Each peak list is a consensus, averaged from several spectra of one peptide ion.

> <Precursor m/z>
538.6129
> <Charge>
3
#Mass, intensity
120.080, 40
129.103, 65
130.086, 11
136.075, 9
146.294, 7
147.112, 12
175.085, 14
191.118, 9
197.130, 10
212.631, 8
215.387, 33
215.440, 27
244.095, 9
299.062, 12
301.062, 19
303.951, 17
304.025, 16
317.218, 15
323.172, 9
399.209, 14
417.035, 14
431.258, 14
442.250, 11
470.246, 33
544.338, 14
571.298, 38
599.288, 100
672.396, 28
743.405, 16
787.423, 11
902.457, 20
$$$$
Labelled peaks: 147.112 is y1 | 317.218 is y3 | 431.258 is y4 | 544.338 is y5 | 672.396 is y7 | 787.423 is y8 | 902.457 is y9 | 399.209 is b4 | 470.246 is b5 | 599.288 is b6 | 129.103 is y1-H2O | 130.086 is y1-NH3 | 442.250 is a5 | 571.298 is a6 | 244.095 is DGA internal
Putative peptide: RANGAEIDDGAINGIK (confidence 0.99)
Mods: none; Molecular formula: C66H112N22O25; Calculated monoisotopic mass: 1612.8169 Da; Intensity explained: 60%; Backbone bonds with an ion: 10 of 15; Protein match: PTS system mannose-specific EIID component (manZ, P69805); Order not fixed by the main ion series: R1-G4, G10-A11, G14-I15

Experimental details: The sample was prepared from Escherichia coli. The experiment used HCD for fragmentation.